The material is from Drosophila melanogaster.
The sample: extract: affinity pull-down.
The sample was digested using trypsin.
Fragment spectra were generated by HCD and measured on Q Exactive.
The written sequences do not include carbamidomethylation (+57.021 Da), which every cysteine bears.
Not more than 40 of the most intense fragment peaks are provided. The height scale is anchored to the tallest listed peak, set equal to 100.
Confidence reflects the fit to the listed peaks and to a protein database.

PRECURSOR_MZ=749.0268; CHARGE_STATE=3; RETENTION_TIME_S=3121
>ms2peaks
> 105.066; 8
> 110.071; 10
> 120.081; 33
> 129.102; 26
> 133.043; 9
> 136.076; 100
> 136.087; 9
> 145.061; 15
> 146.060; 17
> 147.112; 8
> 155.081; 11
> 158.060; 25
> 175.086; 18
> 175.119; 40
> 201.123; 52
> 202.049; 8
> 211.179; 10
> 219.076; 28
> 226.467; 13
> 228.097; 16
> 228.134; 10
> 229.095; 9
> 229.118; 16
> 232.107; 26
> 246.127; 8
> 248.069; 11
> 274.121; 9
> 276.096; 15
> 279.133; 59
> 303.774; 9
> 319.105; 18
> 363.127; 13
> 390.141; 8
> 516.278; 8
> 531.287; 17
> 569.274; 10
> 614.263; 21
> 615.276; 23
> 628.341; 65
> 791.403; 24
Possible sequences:
1. DLYANIVMSGGTTMYPGIADR, high
Chemical formula: C97H153N25O32S2
Precursor mass error: +1.4 ppm
Matched intensity: 38%
Backbone bonds with an ion: 5 of 20
Observed mass: 2244.059 Da
Residues the ladder does not order: D1-L2, Y3-M14, G17-D20
Fragment annotation:
136.076	imm Y
175.119	y1
201.123	a2
229.118	b2
531.287	y5
628.341	y6
791.403	y7